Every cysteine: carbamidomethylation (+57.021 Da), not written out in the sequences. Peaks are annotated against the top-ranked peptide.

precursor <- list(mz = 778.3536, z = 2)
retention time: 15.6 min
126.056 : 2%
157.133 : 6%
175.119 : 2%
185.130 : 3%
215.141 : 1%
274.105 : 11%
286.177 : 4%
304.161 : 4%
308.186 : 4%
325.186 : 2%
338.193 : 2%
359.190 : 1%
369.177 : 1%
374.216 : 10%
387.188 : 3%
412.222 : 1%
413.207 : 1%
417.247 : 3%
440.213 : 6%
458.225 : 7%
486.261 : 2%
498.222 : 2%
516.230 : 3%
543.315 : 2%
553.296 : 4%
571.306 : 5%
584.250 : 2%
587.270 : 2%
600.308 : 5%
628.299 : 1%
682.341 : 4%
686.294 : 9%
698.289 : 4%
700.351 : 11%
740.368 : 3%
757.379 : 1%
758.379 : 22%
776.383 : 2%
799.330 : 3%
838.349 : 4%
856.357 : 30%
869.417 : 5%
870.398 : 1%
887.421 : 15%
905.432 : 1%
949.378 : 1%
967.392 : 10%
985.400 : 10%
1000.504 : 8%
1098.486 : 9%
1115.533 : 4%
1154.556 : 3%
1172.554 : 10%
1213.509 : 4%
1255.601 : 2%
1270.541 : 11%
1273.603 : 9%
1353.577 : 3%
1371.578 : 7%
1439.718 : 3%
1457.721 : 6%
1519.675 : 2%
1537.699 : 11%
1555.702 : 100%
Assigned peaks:
* 175.119 = y1
* 304.161 = y2
* 417.247 = y3
* 584.250 = y4
* 698.289 = y5
* 799.330 = y6
* 856.357 = y7
* 985.400 = y8
* 1098.486 = y9
* 1213.509 = y10
* 1270.541 = y11
* 1371.578 = y12
* 686.294 = y12²⁺
* 185.130 = b2
* 286.177 = b3
* 458.225 = b5
* 571.306 = b6
* 700.351 = b7
* 757.379 = b8
* 486.261 = y4-H3PO4
* 600.308 = y5-H3PO4
* 758.379 = y7-H3PO4
* 838.349 = y7-H2O
* 887.421 = y8-H3PO4
* 967.392 = y8-H2O
* 1000.504 = y9-H3PO4
* 1115.533 = y10-H3PO4
* 1172.554 = y11-H3PO4
* 1273.603 = y12-H3PO4
* 1353.577 = y12-H2O
* 325.186 = b4-H2O
* 440.213 = b5-H2O
* 553.296 = b6-H2O
* 682.341 = b7-H2O
* 1154.556 = b12-H3PO4
* 157.133 = a2
* 543.315 = a6
* 1555.702 = prec
* 215.141 = LT internal
* 274.105 = TGD internal
* 387.188 = LTGD internal
Putative peptide: ALTGDLEGTNS(ph)LER (99%)
Formula: C60H103N18O28P | Calculated mass: 1554.6927 Da | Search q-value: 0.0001 | Neutral mass: 1554.693 Da

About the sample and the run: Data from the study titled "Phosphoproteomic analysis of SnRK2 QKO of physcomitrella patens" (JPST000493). Proteins were proteolysed with trypsin. Spectra from TripleTOF 5600.